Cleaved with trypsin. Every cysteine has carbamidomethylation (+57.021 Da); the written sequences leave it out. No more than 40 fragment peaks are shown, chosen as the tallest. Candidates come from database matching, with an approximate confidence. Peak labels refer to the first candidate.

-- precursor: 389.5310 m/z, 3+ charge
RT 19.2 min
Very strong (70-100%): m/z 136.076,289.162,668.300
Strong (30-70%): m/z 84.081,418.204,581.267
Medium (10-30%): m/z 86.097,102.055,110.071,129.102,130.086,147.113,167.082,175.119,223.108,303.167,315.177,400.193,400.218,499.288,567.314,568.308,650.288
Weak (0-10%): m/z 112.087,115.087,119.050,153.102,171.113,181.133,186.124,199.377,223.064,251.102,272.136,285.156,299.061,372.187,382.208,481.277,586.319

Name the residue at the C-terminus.
R (arginine).

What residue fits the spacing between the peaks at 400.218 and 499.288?
Gap 99.070: valine (V), residue mass 99.068.

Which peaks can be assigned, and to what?
136.08 → Imm-Y
289.16 → y3
668.30 → y6
418.20 → y4
84.08 → Imm-K-NH3
581.27 → y5
223.11 → internal-SY-CO
175.12 → y1
568.31 → b6-H2O
102.06 → Imm-E
303.17 → b3
650.29 → y6-H2O
400.22 → b4
499.29 → b5
400.19 → y4-H2O
586.32 → b6
481.28 → b5-H2O
285.16 → b3-H2O
272.14 → y3-NH3
251.10 → internal-SY
382.21 → b4-H2O
112.09 → Imm-R-NH3

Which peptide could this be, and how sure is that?
KSSPVSYEGGR
Certainty: 0.99

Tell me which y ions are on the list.
y1, y3, y4, y5 and y6.

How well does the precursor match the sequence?
Theory gives m/z 389.5315; the error is then -1.4 ppm.